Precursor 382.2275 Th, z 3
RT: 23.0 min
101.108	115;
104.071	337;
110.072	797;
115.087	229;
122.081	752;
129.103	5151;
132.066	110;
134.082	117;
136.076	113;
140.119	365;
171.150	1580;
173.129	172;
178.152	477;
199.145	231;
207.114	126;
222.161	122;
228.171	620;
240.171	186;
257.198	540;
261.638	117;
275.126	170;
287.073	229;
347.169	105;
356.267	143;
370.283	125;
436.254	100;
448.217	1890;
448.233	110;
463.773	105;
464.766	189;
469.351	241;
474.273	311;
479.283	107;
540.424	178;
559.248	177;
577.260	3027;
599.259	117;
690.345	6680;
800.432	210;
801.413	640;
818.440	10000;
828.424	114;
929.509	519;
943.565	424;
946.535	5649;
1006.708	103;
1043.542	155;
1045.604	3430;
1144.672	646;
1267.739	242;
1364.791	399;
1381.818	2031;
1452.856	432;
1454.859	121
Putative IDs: {"VVKKIETRDG": 0.99}
Modifications: none | Calculated monoisotopic mass: 1143.6612 Da | Matched intensity: 72% | Backbone bonds with an ion: 7 of 9 | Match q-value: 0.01 | From protein: Keratin, type II cytoskeletal 8 (KRT8, P05787) | Position in protein: 462-471 | Organism: Homo sapiens | Residues the ladder does not order: R8-G10
Annotated peaks: 818.44 y7; 690.35 y6; 946.54 y8; 1045.60 y9; 577.26 y5; 448.22 y4; 171.15 a2; 1144.67 prec; 801.41 y7-NH3; 228.17 b4 2+; 257.20 int. KK; 929.51 y8-NH3; 469.35 int. VKKI; 199.15 b2; 800.43 y7-H2O; 464.77 y8-H2O 2+; 559.25 y5-H2O; 356.27 int. VKK; 370.28 int. KKI; 101.11 K immonium; 347.17 y3

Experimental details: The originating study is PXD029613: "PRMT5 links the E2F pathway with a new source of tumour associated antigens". The sample comes from Homo sapiens. The sample: strain: HCT116; material: colon cancer cells. There was no protease digestion in this experiment. MS instrument: Orbitrap Fusion Lumos.